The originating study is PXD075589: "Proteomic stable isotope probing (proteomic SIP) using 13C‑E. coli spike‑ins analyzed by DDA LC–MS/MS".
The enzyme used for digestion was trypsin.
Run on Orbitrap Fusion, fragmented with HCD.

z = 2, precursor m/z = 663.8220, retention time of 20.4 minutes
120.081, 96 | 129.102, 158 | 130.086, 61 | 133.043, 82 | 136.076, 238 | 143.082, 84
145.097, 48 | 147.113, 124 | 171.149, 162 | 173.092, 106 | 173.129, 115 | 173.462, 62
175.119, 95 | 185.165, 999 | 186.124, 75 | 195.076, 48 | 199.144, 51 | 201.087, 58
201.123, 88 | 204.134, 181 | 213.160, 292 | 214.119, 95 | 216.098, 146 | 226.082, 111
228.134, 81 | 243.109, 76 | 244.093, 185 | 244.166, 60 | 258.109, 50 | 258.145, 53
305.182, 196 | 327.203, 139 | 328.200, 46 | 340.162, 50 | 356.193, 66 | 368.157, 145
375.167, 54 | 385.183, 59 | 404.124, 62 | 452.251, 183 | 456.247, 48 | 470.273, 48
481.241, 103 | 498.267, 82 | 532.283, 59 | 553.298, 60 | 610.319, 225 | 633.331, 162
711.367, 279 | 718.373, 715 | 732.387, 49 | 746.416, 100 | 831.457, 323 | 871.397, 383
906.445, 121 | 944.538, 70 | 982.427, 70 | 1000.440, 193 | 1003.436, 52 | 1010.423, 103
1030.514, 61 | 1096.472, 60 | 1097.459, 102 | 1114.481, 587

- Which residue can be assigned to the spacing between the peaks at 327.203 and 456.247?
  Gap 129.044: glutamate (E), residue mass 129.043.

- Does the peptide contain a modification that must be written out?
  Yes (carbamidomethylation on C5).

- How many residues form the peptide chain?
  Peptide length = 12 residues.

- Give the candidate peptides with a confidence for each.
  {"LVNEC(cam)TGTFTGK": "near certain"}

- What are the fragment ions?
  * 147.113 = y1
* 204.134 = y2
* 305.182 = y3
* 452.251 = y4
* 553.298 = y5
* 610.319 = y6
* 711.367 = y7
* 871.397 = y8
* 1000.440 = y9
* 1114.481 = y10
* 213.160 = b2
* 327.203 = b3
* 456.247 = b4
* 129.102 = y1-H2O
* 130.086 = y1-NH3
* 186.124 = y2-H2O
* 982.427 = y9-H2O
* 1096.472 = y10-H2O
* 1097.459 = y10-NH3
* 185.165 = a2
* 214.119 = internal VN
* 216.098 = internal NE-CO
* 226.082 = internal NE-H2O
* 244.093 = internal NE
* 404.124 = internal NEC(cam)
* 120.081 = F immonium
* 133.043 = C(cam) immonium

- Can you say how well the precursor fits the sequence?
  Taking 663.8216 as the calculated m/z, the error equals +0.7 ppm.

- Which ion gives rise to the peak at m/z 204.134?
  The peak at m/z 204.134 comes from y2, that is, the last 2 residues (GK), charge 1+.

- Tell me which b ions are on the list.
  b2, b3 and b4.